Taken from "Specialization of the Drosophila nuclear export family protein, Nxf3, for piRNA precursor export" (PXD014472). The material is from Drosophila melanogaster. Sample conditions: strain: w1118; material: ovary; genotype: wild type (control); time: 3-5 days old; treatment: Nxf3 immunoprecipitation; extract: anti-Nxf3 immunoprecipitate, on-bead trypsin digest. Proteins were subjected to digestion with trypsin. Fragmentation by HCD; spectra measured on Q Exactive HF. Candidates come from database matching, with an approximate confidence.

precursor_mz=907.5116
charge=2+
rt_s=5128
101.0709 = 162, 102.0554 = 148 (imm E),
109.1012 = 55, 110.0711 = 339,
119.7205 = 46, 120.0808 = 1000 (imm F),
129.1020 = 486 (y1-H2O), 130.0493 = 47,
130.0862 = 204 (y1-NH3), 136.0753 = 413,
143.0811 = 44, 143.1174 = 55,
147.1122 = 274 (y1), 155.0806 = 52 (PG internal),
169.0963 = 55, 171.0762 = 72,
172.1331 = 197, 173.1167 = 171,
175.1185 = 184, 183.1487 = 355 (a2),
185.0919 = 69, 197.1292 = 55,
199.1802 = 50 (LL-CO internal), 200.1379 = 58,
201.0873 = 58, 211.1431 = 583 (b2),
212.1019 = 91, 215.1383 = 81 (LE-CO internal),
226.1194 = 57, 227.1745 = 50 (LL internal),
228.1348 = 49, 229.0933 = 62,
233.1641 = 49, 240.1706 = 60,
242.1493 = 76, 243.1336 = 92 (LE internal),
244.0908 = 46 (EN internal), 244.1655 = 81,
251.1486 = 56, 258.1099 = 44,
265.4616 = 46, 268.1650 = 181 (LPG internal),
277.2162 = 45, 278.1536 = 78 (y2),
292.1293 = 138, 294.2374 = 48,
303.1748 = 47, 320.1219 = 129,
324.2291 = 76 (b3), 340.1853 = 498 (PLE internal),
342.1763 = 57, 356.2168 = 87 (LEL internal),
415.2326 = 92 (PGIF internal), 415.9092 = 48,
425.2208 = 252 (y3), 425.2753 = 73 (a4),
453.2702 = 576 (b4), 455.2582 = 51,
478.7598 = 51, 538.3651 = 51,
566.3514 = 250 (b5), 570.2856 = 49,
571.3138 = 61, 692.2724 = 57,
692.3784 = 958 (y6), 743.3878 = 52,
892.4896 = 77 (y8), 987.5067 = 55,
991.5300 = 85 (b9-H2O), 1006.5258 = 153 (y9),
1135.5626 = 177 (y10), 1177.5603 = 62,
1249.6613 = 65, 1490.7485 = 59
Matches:
  LPLELLENSLPGIFMK - secure, 99%
Mods: none | Intensity explained: 64% | Backbone bonds with an ion: 11 of 15 | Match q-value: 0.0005 | Protein match: Uncharacterized protein (Dmel\CG4554, Q9W246) | Observed mass: 1813.009 Da